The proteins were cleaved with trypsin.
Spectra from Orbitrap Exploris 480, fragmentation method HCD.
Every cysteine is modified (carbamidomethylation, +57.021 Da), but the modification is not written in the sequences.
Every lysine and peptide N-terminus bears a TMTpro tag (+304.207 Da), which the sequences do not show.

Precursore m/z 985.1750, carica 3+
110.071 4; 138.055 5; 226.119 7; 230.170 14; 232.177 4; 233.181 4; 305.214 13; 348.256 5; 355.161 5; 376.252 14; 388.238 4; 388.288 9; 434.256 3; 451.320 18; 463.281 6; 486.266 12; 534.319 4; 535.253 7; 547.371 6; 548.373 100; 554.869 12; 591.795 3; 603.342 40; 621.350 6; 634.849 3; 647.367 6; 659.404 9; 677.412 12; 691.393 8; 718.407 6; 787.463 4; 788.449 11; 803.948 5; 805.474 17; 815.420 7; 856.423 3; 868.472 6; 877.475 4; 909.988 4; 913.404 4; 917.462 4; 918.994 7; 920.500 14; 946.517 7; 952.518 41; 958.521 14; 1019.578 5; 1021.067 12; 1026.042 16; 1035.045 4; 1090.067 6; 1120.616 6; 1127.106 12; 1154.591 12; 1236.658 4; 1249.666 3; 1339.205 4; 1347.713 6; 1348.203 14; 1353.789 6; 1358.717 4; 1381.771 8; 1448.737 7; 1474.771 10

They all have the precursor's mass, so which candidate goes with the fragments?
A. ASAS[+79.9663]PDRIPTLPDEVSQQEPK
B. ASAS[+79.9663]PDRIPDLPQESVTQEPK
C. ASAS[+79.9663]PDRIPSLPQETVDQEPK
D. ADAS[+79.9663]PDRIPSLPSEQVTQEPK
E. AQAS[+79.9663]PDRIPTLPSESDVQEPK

Choice C, ASAS[+79.9663]PDRIPSLPQETVDQEPK.

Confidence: 0.99
Fragment assignments:
internal-PQ	226.119
tag ion	305.214
a1	348.256
internal-PQE	355.161
b1	376.252
y1	451.320
b2	463.281
b7-H3PO4^2	486.266
b3	534.319
b7^2	535.253
y2	548.373
b8^2	591.795
b4-H3PO4	603.342
b10-H3PO4^2	634.849
y3-H2O	659.404
y3	677.412
b11-H3PO4^2	691.393
y4-H2O	787.463
y4-NH3	788.449
b13-H3PO4^2	803.948
y4	805.474
b6-H3PO4	815.420
b14-H3PO4^2	868.472
y13-H2O^2	877.475
b6	913.404
b14^2	917.462
b15-H3PO4^2	918.994
y5	920.500
parent-H3PO4^3	952.518
y6	1019.578
y15^2	1021.067
b17-H3PO4^2	1026.042
b18-H3PO4^2	1090.067
y7	1120.616
y17^2	1127.106
b19-H3PO4^2	1154.591
y8	1249.666
b11-H3PO4	1381.771
y10	1474.771